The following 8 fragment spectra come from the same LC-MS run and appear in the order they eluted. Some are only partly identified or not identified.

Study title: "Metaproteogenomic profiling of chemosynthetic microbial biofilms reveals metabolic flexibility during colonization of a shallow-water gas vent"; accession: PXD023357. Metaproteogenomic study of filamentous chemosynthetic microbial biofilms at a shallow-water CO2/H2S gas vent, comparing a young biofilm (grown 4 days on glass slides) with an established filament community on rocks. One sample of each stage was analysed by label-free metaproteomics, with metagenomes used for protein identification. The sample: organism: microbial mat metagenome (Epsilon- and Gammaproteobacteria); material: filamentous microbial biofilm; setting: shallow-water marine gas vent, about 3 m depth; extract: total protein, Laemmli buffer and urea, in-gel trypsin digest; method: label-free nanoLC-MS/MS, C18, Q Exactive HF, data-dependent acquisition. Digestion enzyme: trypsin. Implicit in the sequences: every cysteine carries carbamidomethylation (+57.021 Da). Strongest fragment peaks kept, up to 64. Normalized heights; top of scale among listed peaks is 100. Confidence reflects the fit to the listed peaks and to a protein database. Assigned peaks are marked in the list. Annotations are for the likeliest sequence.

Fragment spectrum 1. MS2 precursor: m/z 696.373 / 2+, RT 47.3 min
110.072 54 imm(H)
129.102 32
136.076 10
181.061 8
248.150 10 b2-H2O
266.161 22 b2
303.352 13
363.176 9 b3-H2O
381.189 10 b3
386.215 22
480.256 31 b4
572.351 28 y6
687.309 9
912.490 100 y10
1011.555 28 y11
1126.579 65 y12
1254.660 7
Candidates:
1. HKDVPAGDIGVGAR 90%

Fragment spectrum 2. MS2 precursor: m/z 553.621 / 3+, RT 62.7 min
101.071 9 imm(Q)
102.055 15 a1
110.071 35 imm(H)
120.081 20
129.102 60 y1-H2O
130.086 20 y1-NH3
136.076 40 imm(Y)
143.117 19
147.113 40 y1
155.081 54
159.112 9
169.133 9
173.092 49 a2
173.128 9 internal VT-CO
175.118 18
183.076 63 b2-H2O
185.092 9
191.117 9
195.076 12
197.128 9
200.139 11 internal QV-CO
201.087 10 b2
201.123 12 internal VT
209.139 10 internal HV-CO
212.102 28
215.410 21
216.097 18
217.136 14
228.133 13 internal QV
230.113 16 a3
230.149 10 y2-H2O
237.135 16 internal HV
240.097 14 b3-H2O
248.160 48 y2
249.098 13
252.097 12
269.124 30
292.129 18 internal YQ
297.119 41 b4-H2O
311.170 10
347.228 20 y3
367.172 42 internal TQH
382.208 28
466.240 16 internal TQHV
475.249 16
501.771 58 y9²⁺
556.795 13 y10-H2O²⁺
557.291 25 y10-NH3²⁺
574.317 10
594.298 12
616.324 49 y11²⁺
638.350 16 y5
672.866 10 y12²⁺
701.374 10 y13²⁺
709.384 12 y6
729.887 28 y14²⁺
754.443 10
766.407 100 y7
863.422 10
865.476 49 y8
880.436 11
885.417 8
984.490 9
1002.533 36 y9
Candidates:
1. EAGGITQHVGAYQVTK 99%

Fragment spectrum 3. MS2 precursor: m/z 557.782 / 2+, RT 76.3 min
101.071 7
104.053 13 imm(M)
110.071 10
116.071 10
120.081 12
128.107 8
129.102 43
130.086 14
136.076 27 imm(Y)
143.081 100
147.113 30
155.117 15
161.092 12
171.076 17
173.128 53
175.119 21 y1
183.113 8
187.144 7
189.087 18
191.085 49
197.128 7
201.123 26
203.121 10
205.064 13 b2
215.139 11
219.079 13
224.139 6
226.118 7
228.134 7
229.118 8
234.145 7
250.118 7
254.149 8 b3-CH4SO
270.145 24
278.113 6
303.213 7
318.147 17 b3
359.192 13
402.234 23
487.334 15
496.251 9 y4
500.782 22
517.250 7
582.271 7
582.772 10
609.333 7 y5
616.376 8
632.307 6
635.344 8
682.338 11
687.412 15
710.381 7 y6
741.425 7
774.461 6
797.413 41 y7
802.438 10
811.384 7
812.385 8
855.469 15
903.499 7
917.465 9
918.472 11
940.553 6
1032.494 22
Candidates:
1. M[+15.9949]GISTLASYR 80%
2. M[+15.9949]GISTIASYR 20%
Mass alone cannot separate the I and L versions.

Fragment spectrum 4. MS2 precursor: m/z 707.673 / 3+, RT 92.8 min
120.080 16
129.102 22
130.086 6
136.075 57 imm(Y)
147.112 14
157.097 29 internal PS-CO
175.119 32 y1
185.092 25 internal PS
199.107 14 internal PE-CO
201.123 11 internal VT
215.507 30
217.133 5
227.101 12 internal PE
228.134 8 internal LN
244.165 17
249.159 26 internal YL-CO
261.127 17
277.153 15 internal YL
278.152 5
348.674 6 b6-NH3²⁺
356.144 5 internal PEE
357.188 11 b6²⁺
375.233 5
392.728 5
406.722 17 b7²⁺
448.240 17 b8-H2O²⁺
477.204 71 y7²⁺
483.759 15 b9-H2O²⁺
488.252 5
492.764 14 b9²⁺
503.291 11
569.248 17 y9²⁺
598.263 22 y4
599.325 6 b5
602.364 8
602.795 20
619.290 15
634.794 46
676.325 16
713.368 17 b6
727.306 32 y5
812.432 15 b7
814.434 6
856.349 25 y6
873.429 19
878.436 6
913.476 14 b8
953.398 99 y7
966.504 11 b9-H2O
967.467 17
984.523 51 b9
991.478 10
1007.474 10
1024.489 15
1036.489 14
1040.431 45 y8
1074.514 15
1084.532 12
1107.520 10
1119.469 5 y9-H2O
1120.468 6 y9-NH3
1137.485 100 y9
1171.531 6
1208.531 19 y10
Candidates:
1. KGHYLNVTAPSPEEMYER 99%

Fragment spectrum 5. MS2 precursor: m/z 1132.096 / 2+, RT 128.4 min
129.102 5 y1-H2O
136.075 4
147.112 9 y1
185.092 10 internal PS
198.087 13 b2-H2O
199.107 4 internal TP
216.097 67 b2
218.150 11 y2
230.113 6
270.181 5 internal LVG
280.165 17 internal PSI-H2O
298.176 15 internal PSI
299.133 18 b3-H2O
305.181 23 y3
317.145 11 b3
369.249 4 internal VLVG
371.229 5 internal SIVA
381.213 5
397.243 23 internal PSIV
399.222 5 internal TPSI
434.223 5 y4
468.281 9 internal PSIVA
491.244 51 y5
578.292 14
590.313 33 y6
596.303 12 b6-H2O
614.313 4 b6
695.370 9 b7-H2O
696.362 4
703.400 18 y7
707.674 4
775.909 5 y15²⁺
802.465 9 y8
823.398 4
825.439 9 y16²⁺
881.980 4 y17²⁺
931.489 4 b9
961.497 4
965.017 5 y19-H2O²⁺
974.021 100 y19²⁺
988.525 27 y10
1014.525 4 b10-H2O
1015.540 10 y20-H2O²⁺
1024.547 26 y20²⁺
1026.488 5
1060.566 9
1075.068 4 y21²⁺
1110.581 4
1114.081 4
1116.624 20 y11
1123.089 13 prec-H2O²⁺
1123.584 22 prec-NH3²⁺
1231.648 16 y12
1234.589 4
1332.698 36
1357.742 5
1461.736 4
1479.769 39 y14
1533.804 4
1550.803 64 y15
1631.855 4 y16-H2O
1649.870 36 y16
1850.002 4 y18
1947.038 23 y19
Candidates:
1. NTTPSIVAFTDKGEVLVGESAK 50%
2. NTTPSIVAFTDKGEVIVGESAK 50%
Mass alone cannot separate the I and L versions.

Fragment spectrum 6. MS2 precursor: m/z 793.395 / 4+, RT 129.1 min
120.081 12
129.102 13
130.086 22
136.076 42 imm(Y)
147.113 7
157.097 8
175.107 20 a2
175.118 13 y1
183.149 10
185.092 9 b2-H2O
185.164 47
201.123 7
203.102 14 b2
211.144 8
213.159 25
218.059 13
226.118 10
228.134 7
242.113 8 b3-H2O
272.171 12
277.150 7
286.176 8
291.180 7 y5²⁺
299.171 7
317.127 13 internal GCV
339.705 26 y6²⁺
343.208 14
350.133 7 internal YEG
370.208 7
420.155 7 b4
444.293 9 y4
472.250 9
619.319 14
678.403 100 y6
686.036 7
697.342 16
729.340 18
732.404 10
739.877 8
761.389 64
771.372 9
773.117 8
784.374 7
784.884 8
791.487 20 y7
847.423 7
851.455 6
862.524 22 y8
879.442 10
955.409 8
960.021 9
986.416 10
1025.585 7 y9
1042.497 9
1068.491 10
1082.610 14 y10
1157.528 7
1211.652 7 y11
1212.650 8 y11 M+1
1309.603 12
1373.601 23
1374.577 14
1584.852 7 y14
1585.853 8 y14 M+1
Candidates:
1. TTGCVLDSGDGVSHTVPIYEGYALPHAVVR 90%

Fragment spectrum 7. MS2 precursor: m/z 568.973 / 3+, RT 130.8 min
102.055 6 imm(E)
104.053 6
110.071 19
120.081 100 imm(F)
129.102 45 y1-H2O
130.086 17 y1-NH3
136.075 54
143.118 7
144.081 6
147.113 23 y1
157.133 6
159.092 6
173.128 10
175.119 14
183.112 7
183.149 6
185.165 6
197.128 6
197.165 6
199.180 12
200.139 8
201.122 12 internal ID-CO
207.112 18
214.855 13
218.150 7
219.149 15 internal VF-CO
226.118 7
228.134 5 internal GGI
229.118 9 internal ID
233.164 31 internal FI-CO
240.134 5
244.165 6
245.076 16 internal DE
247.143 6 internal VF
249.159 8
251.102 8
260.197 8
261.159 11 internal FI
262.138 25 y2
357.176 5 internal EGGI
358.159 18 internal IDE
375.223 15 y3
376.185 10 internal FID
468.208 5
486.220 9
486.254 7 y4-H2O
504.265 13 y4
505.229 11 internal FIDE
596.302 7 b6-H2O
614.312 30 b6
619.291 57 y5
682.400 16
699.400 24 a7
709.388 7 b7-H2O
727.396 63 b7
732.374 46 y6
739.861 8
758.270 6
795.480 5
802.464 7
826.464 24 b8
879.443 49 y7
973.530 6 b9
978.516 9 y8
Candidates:
1. KIEEGGIVFIDEIDK 99%

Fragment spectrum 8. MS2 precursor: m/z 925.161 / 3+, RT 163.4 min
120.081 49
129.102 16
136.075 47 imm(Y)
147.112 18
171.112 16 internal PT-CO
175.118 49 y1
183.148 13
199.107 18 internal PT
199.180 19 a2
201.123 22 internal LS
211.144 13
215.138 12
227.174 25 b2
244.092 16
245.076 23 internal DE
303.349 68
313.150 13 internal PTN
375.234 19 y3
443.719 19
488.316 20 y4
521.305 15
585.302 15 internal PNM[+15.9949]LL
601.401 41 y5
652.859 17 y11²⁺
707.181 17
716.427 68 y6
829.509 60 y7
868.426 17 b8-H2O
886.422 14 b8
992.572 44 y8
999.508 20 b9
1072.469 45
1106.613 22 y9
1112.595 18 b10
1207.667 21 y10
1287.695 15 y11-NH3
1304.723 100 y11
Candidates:
1. LLATEPNM[+15.9949]LLLDEPTNYLDLLSLR 50%
2. LLATEPNM[+15.9949]LLLDEPTNYLDILSLR 50%
Mass alone cannot separate the I and L versions.